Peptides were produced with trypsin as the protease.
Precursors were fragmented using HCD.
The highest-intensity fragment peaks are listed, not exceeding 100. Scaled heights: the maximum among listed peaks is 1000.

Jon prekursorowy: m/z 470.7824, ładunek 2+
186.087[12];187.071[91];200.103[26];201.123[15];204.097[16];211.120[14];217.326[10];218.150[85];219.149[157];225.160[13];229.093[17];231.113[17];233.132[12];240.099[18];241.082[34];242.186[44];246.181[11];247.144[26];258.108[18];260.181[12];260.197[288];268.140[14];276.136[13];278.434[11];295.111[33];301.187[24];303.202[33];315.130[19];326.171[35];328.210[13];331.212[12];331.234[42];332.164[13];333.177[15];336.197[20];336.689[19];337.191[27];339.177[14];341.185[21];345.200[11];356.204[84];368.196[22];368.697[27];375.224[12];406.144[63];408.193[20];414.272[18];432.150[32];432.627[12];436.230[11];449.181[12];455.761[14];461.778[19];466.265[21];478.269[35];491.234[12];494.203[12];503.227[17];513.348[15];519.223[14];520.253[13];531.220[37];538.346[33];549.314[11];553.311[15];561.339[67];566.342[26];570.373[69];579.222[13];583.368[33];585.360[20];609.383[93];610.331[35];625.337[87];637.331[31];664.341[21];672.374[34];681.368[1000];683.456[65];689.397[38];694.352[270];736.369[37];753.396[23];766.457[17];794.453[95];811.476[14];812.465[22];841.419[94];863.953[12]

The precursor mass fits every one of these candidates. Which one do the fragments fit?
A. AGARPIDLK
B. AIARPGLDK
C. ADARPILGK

Best fit: A
The counts of b and y ions that match are 9 for A, 3 for B and 4 for C.

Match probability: 0.95
Identified fragments: 200.103 is b3 | 242.186 is y2-H2O | 260.197 is y2 | 326.171 is int. PID | 328.210 is a4 | 339.177 is b4-NH3 | 341.185 is b7^2+ | 356.204 is b4 | 375.224 is y3 | 436.230 is b5-NH3 | 461.778 is precursor-H2O^2+ | 538.346 is a6 | 549.314 is b6-NH3 | 566.342 is b6 | 585.360 is y5 | 664.341 is b7-NH3 | 681.368 is b7 | 766.457 is a8 | 794.453 is b8